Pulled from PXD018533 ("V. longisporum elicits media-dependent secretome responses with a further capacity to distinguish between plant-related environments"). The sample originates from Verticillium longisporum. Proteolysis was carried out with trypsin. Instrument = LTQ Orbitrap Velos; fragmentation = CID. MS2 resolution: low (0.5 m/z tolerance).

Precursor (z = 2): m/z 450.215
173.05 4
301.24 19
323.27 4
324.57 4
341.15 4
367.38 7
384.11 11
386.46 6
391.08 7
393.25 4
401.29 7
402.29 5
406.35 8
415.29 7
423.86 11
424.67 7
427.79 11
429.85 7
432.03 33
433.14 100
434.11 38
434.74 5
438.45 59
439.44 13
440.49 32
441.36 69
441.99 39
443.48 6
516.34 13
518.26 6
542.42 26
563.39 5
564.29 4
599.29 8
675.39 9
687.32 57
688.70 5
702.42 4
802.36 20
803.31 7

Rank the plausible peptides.
  PDGNTNPGK, probability 99%

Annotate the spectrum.
301.24 [y3], 384.11 [b4], 415.29 [y4], 441.36 [p-H2O++], 516.34 [y5], 599.29 [b6], 687.32 [y7], 802.36 [y8], 803.31 [y8 M+1]

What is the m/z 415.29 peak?
Ion: y4. m/z: 415.29. Corresponds to the last 4 residues (NPGK), charge 1+.

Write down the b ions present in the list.
b4 and b6.

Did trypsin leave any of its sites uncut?
No site was missed.